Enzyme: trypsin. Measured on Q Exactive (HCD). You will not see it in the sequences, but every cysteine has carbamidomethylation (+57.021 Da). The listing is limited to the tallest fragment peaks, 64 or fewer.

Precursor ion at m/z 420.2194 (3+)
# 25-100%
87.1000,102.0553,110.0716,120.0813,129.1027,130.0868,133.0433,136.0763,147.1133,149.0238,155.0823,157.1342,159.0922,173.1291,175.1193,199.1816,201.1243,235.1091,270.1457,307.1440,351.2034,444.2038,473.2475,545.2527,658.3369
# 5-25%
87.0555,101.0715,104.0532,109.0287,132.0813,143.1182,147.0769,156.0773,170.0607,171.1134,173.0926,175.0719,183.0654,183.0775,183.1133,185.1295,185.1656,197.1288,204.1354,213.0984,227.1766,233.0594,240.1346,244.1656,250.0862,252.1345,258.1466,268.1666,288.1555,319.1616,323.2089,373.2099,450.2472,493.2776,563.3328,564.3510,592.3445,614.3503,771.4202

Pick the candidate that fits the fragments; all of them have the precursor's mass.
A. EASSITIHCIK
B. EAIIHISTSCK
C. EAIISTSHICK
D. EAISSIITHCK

The answer is EAISSIITHCK, option D.

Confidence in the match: 99%
Fragment assignments:
102.06  a1
110.07  H immonium
129.10  y1-H2O
130.09  y1-NH3
133.04  C(cam) immonium
147.11  y1
173.09  a2
183.08  b2-H2O
270.15  ISS-H2O internal
288.16  ISS internal
307.14  y2
444.20  y3
473.25  y8++
545.25  y4
658.34  y5
771.42  y6